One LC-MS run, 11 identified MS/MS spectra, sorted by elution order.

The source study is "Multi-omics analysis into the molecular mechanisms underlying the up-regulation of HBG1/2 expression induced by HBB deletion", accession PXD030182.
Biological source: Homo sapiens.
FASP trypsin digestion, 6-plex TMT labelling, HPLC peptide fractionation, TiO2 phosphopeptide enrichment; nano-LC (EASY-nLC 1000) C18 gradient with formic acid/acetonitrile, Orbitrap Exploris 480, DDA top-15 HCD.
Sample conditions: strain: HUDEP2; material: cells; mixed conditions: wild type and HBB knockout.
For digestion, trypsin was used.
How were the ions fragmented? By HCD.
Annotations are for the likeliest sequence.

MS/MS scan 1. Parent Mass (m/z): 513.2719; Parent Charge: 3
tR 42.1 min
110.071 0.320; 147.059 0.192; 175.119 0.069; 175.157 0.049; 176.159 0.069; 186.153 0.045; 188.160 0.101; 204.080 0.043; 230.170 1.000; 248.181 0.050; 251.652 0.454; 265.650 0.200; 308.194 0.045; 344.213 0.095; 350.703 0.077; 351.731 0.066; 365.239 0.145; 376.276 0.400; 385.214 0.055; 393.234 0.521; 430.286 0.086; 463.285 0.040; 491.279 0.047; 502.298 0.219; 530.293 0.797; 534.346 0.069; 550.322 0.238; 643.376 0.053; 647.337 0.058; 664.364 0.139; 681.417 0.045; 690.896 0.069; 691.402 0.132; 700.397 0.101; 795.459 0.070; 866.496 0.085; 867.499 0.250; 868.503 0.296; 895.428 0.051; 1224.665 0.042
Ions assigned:
y(1)	376.276
y(2)	550.322
y(3)	664.364
y(5)	895.428
b(1)	393.234
b(2)	530.293
b(2)++	265.650
b(3)	643.376
b(4)	700.397
b(4)++	350.703
y(3)-NH3	647.337
a(1)	365.239
a(2)	502.298
immonium H	110.071
cleaved tag	230.170
Shortlist:
  [+229.1629]-YHLGC[+71.0371]NC[+71.0371]K[+229.1629] - 90%

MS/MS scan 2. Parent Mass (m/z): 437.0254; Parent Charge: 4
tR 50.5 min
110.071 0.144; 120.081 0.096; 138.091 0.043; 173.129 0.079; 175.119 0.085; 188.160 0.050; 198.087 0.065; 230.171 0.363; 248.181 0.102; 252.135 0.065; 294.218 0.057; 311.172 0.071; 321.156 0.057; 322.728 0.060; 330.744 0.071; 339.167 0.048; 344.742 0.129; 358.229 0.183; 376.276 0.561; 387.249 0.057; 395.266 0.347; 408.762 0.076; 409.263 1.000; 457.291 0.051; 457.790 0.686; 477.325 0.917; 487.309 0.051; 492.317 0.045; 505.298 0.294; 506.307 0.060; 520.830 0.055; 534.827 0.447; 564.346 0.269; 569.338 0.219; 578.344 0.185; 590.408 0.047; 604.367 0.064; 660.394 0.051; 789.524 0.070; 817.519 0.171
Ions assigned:
y(1)	376.276
y(2)	477.325
y(3)	590.408
b(1)++	294.218
b(2)++	344.742
b(3)	817.519
b(3)++	409.263
b(4)++	457.790
b(6)++	534.827
b(7)++	578.344
b(7)-H2O++	569.338
a(3)	789.524
internal-PPG	252.135
internal-PPGS	339.167
cleaved tag	230.171
Shortlist:
  [TMT6plex]-K[TMT6plex]TEPPGSITK[TMT6plex] - 99%
Mods: a TMT 6/10/11-plex tag on the N-terminus, a TMT 6/10/11-plex tag on K1 and a TMT 6/10/11-plex tag on K10
Precursor error: +1.2 ppm
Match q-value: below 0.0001

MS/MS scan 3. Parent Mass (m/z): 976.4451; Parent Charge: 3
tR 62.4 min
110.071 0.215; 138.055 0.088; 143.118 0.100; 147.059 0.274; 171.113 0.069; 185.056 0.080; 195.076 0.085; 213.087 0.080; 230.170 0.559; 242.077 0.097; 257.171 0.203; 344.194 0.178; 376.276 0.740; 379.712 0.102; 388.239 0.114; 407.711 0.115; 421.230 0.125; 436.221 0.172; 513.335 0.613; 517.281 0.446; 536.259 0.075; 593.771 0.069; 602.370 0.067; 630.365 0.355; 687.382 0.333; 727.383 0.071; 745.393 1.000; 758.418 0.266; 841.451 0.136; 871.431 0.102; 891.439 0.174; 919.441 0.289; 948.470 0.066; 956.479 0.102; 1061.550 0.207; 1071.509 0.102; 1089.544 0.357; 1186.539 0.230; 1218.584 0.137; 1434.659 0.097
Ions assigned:
y(1)	376.276
y(2)	513.335
y(2)++	257.171
y(3)	687.382
y(3)++	344.194
y(4)	758.418
y(4)++	379.712
b(2)	388.239
b(3)	517.281
b(4)	630.365
b(5)	745.393
b(6)	919.441
b(8)	1089.544
b(9)	1218.584
b(11)	1434.659
y(5)-CH4SO	841.451
y(6)-CH4SO	956.479
y(7)-CH4SO	1071.509
y(8)-CH4SO	1186.539
b(5)-H2O	727.383
a(4)	602.370
a(6)	891.439
a(8)	1061.550
internal-GI-CO	143.118
internal-GI	171.113
immonium H	110.071
cleaved tag	230.170
Shortlist:
  [+229.1629]-GTELDC[+71.0371]GIETDSGVDDDM[+15.9949]AC[+71.0371]HK[+229.1629] - 90%

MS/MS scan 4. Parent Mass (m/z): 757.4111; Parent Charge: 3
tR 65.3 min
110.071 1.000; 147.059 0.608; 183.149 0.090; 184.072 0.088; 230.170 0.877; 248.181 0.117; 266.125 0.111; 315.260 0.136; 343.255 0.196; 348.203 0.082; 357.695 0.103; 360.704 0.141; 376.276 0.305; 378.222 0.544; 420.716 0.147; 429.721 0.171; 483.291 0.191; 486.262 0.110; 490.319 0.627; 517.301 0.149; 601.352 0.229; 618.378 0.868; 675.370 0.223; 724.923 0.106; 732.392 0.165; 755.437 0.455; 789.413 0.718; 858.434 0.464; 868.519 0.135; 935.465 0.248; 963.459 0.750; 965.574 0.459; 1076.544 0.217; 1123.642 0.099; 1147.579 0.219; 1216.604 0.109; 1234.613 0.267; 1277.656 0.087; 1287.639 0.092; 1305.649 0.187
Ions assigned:
y(1)	376.276
y(2)	490.319
y(3)	618.378
y(4)	755.437
y(4)++	378.222
y(5)	868.519
y(6)	965.574
y(6)++	483.291
y(8)	1123.642
b(1)	343.255
b(2)	517.301
b(4)	675.370
b(5)	732.392
b(6)	789.413
b(7)	963.459
b(8)	1076.544
b(9)	1147.579
b(10)	1234.613
b(11)	1305.649
y(3)-NH3	601.352
b(10)-H2O	1216.604
b(11)-H2O	1287.639
a(1)	315.260
a(7)	935.465
a(11)	1277.656
internal-HQ	266.125
internal-PLH	348.203
immonium H	110.071
cleaved tag	230.170
Shortlist:
  [+229.1629]-IC[+71.0371]GTGGC[+71.0371]LASAPLHQNK[+229.1629] - 90%

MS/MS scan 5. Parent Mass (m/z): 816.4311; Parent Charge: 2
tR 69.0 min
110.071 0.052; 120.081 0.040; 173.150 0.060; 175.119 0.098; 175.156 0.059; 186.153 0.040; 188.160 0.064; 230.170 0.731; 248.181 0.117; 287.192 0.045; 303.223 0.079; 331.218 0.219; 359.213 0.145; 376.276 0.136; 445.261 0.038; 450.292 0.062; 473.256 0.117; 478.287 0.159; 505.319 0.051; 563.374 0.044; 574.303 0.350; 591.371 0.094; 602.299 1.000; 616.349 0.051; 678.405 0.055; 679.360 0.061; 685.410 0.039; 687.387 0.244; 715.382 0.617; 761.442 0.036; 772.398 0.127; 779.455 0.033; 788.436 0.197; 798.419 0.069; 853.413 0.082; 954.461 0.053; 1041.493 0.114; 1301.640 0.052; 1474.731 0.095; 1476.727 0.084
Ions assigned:
y(1)	376.276
y(2)	505.319
y(3)	679.360
y(4)	853.413
y(5)	954.461
y(6)	1041.493
y(8)	1301.640
b(1)	331.218
b(2)	478.287
b(3)	591.371
b(4)	678.405
b(5)	779.455
b(5)-H2O	761.442
a(1)	303.223
a(2)	450.292
a(3)	563.374
immonium F	120.081
cleaved tag	230.170
Shortlist:
  [+229.1629]-TFLSTC[+71.0371]C[+71.0371]EK[+229.1629] - 90%

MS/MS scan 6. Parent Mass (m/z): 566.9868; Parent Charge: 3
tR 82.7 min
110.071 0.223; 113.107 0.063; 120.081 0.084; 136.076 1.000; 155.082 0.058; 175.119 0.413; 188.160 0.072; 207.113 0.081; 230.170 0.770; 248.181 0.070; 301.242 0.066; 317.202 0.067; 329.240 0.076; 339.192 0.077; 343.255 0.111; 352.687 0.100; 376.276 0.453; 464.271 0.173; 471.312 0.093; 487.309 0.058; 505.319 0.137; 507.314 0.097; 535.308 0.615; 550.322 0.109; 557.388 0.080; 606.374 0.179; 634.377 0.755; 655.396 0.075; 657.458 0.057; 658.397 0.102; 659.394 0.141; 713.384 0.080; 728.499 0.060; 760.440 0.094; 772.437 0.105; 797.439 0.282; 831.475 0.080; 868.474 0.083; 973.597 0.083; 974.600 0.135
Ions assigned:
y(1)	376.276
y(2)	550.322
y(3)	713.384
b(1)	343.255
b(4)	658.397
b(5)	772.437
immonium Y	136.076
cleaved tag	230.170
Shortlist:
  [+229.1629]-IISDNLTYC[+71.0371]K[+229.1629] - 90%

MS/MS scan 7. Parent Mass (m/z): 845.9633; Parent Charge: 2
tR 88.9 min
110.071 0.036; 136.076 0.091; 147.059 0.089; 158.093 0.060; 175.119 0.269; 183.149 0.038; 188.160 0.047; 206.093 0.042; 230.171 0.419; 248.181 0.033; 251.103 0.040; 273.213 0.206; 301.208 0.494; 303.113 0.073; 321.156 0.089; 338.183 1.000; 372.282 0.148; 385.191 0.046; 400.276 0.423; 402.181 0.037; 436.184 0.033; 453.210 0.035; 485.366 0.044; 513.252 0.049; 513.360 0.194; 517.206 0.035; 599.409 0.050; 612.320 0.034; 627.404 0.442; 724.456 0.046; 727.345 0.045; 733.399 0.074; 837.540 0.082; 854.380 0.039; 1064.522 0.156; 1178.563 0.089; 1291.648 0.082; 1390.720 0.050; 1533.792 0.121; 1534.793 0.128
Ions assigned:
y(1)	175.119
y(2)	338.183
y(3)	453.210
y(6)	854.380
y(8)	1064.522
y(9)	1178.563
y(10)	1291.648
y(11)	1390.720
b(1)	301.208
b(2)	400.276
b(3)	513.360
b(4)	627.404
b(5)	724.456
b(6)	837.540
y(1)-NH3	158.093
y(2)-NH3	321.156
y(3)-NH3	436.184
a(1)	273.213
a(2)	372.282
a(3)	485.366
a(4)	599.409
internal-C[+71.0371]Q	303.113
internal-PLC[+71.0371]	385.191
internal-C[+71.0371]QV	402.181
internal-PLC[+71.0371]Q	513.252
internal-C[+71.0371]QVD	517.206
internal-PLC[+71.0371]QV	612.320
internal-PLC[+71.0371]QVD	727.345
immonium Y	136.076
cleaved tag	230.171
Shortlist:
  [+229.1629]-AVLNPLC[+71.0371]QVDYR - 90%

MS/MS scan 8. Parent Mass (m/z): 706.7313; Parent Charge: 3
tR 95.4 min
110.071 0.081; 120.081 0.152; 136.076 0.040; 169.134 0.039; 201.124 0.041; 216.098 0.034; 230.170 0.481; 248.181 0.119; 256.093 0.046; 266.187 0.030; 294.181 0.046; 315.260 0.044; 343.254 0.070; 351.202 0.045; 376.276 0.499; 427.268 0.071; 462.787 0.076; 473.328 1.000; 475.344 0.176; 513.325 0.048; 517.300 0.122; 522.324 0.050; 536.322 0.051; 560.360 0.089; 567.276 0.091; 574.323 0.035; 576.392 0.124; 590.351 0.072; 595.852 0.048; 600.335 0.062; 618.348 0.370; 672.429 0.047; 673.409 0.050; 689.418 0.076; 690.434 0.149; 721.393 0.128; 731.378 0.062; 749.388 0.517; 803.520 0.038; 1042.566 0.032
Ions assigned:
y(1)	376.276
y(2)	475.344
y(3)	576.392
y(4)	690.434
y(5)	803.520
b(1)	343.254
b(2)	517.300
b(3)	618.348
b(4)	749.388
b(7)	1042.566
y(4)-H2O	672.429
y(4)-NH3	673.409
b(3)-H2O	600.335
b(4)-H2O	731.378
a(1)	315.260
a(3)	590.351
a(4)	721.393
internal-TV	201.124
internal-NT	216.098
internal-PPV	294.181
internal-PPVG	351.202
internal-PPVGTD	567.276
cleaved tag	230.170
Shortlist:
  [+229.1629]-LC[+71.0371]TMPPVGTDLNTVK[+229.1629] - 90%

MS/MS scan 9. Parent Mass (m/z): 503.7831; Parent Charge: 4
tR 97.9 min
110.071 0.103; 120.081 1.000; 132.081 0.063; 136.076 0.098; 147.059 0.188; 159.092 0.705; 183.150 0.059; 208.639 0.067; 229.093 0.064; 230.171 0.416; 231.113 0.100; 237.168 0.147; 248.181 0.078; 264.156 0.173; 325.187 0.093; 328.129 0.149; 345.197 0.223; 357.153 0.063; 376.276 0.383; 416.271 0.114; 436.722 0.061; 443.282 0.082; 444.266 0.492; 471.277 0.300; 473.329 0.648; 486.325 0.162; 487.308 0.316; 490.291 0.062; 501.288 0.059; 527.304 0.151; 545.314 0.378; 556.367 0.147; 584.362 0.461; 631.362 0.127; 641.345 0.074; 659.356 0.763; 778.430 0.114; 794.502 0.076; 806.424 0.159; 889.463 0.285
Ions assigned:
y(1)	376.276
y(2)	473.329
y(2)++	237.168
b(3)	471.277
b(4)	584.362
b(6)	794.502
y(12)-NH3++	806.424
a(3)	443.282
a(4)	556.367
internal-PLN	325.187
immonium W	159.092
cleaved tag	230.171
Shortlist:
  [+229.1629]-PGSLPLNAEAC[+71.0371]WPK[+229.1629] - 90%

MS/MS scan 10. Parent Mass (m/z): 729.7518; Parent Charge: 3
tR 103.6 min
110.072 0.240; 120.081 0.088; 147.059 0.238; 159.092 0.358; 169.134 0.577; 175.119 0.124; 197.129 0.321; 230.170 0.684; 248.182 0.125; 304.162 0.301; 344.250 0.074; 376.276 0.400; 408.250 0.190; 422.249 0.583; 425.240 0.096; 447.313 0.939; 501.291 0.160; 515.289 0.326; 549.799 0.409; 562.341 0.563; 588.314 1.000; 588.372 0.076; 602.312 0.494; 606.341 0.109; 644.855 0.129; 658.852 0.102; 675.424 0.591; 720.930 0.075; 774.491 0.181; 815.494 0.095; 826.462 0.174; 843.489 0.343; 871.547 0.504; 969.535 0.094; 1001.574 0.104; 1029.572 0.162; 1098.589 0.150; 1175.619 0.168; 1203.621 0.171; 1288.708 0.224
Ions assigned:
y(1)	376.276
y(2)	447.313
y(3)	562.341
y(4)	675.424
y(5)	774.491
y(6)	871.547
b(5)	843.489
b(5)++	422.249
b(6)	1029.572
b(6)++	515.289
b(7)	1203.621
b(7)++	602.312
b(8)++	658.852
b(5)-NH3	826.462
a(5)	815.494
a(6)	1001.574
a(7)	1175.619
internal-PV-CO	169.134
internal-PV	197.129
internal-PVID	425.240
immonium W	159.092
cleaved tag	230.170
Shortlist:
  [+229.1629]-RNTLEWC[+71.0371]LPVIDAK[+229.1629] - 90%

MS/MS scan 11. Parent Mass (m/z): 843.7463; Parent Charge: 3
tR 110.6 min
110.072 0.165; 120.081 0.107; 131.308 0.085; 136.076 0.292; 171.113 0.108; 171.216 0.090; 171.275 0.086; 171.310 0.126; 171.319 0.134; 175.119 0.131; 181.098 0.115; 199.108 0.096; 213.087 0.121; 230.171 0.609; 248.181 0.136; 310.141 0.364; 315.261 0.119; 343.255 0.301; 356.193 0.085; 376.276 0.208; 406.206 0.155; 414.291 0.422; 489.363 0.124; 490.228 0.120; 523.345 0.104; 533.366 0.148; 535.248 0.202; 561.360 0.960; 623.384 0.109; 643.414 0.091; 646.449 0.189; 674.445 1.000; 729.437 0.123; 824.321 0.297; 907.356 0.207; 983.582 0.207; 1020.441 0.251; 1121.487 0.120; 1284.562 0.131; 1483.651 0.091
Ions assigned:
y(1)	175.119
y(4)	406.206
y(5)	535.248
y(7)	824.321
b(1)	343.255
b(2)	414.291
b(3)	561.360
b(4)	674.445
b(7)	983.582
y(8)-CH4SO	907.356
y(9)-CH4SO	1020.441
y(10)-CH4SO	1121.487
y(11)-CH4SO	1284.562
a(1)	315.261
a(3)	533.366
a(4)	646.449
internal-PT-CO	171.113
internal-PT-H2O	181.098
internal-PT	199.108
internal-PD	213.087
internal-PPD	310.141
immonium F	120.081
immonium Y	136.076
cleaved tag	230.171
Shortlist:
  [+229.1629]-LAFLPPDPTYTLM[+15.9949]C[+71.0371]DESGSR - 90%